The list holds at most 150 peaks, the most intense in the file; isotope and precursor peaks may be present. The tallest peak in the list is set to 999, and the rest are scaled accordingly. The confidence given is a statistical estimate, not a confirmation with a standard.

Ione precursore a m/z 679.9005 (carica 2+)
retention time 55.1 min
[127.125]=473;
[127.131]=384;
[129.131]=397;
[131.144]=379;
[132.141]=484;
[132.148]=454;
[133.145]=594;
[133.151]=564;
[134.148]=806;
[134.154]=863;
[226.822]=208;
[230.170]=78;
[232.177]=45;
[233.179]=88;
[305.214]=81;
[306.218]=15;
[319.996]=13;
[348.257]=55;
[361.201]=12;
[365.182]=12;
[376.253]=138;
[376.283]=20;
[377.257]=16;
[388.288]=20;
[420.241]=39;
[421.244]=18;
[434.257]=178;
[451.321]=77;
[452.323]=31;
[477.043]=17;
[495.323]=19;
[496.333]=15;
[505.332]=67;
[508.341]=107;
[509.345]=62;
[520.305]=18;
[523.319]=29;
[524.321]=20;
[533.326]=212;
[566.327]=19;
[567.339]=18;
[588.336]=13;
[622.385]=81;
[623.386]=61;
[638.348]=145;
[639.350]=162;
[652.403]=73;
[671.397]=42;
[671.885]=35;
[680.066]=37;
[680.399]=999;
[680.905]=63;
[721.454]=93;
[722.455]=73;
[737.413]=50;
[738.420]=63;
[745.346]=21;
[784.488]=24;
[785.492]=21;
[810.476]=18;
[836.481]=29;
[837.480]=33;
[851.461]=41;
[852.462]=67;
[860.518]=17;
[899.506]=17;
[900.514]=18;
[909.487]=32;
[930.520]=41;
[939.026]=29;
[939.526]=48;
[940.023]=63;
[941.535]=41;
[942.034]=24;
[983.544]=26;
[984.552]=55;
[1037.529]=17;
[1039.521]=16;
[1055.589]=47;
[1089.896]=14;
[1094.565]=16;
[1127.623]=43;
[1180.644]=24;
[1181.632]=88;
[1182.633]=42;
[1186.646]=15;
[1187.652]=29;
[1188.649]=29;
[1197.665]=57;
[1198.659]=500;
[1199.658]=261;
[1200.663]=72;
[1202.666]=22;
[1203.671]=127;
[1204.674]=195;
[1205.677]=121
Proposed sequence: (+304.21)-AFDVNGK(+304.21)
Match confidence: 99%
Competing matches: none found
Chemical formula: C49[13C]14H101N11[15N]4O17
Calculated monoisotopic mass: 1357.7851 Da
Error: +1.0 ppm
Source protein: Peptide deformylase (def, Q6MJL6)
Protein's organism: Bdellovibrio bacteriovorus
Assigned peaks: 127.125 = tag reporter; 127.131 = tag reporter; 129.131 = tag reporter; 131.144 = tag reporter; 132.141 = tag reporter; 132.148 = tag reporter; 133.145 = tag reporter; 133.151 = tag reporter; 134.148 = tag reporter; 134.154 = tag reporter; 305.214 = cleaved tag; 306.218 = cleaved tag+i; 348.257 = a1; 376.253 = b1; 377.257 = b1+i; 451.321 = y1; 452.323 = y1+i; 495.323 = a2; 508.341 = y2; 509.345 = y2+i; 523.319 = b2; 524.321 = b2+i; 622.385 = y3; 623.386 = y3+i; 638.348 = b3; 721.454 = y4; 722.455 = y4+i; 737.413 = b4; 836.481 = y5; 851.461 = b5; 983.544 = y6

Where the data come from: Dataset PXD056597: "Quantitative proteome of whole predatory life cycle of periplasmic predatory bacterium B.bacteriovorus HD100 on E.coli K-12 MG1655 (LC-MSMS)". The sample is from Bdellovibrio bacteriovorus HD100. Experimental condition: strain: HD100 and K-12 MG1655; material: cell pellet; genotype: wild type; medium: Ca/HEPES buffer. Enzyme: trypsin. Acquisition was done on Orbitrap Fusion Lumos.